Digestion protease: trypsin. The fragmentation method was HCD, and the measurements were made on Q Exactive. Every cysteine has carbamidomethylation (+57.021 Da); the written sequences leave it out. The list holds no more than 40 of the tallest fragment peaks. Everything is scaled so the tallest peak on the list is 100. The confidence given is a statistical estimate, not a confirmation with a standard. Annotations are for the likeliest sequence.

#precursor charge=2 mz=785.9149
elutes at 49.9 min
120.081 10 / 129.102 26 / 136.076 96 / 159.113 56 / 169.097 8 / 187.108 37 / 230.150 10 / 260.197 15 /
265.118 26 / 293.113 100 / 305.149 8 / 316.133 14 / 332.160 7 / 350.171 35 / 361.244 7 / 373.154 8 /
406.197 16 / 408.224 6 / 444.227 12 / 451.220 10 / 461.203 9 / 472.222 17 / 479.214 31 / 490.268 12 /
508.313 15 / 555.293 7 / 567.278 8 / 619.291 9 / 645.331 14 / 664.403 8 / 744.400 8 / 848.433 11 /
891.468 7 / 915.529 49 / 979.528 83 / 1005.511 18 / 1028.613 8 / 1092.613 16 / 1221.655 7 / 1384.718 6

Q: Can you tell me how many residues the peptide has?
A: It has 14 residues.

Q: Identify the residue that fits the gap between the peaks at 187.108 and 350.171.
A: The separation is 163.063, consistent with tyrosine (Y) at residue mass 163.063.

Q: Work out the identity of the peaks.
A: y2 +KL 260.197 | y3 +T 361.244 | y4 +F 508.313 | y6 +GV 664.403 | y9 +PAM[+15.9949] 979.528 | y9++ 490.268 | y10 +L 1092.613 | y11 +E 1221.655 | y12 +Y 1384.718 | b2 +SV 187.108 | b3 +Y 350.171 | b4 +E 479.214 | y9-CH4SO 915.529 | y10-CH4SO 1028.613 | b2-H2O 169.097 | b3-H2O 332.160 | b4-H2O 461.203 | a2 159.113 | a4 451.220 | internal TK 230.150 | internal YE-CO 265.118 | internal YE 293.113 | internal PAM[+15.9949] 316.133 | internal PAM[+15.9949]G 373.154 | internal YEL 406.197 | internal PAM[+15.9949]GV 472.222 | internal PAM[+15.9949]GVF 619.291 | immonium F 120.081 | immonium Y 136.076

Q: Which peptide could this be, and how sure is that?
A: SVYELPAM[+15.9949]GVFTKL
Assignment confidence: 99%

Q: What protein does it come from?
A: Putative creatinine amidohydrolase (Cst_c10320, L7VIX2, Thermoclostridium stercorarium), residues 359 to 372.